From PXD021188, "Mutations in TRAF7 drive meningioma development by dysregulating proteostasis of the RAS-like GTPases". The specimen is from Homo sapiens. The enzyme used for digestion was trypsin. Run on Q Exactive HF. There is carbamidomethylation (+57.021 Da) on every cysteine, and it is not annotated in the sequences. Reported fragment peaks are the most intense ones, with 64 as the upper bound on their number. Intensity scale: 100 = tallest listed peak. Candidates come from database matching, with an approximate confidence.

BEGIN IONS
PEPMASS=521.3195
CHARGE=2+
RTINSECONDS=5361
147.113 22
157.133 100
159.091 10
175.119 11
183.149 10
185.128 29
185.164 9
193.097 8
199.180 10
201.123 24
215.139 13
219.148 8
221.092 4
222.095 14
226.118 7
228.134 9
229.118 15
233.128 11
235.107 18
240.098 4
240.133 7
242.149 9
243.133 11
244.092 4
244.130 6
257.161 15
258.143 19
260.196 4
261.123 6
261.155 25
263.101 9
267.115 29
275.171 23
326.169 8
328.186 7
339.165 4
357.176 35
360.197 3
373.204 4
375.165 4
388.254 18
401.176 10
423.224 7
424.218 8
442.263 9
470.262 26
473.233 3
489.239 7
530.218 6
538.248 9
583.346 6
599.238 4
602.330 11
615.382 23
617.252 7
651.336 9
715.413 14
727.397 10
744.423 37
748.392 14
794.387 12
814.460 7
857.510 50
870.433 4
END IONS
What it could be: {"AIIENLIQK": 0.99}
Mods: none
Calculated mass: 1040.6230 Da
Error: +1.4 ppm
Share of listed intensity explained: 47%
Organism: Homo sapiens
Precursor neutral mass: 1040.624 Da
Matched peaks:
- a2, 157.13
- y7, 857.51
- y6, 744.42
- int. IEN, 357.18
- b2, 185.13
- int. IIEN, 470.26
- y2, 275.17
- y5, 615.38
- y1, 147.11
- y2-NH3, 258.14
- y3, 388.25
- y2-H2O, 257.16
- y6-NH3, 727.40
- int. IEN-H2O, 339.17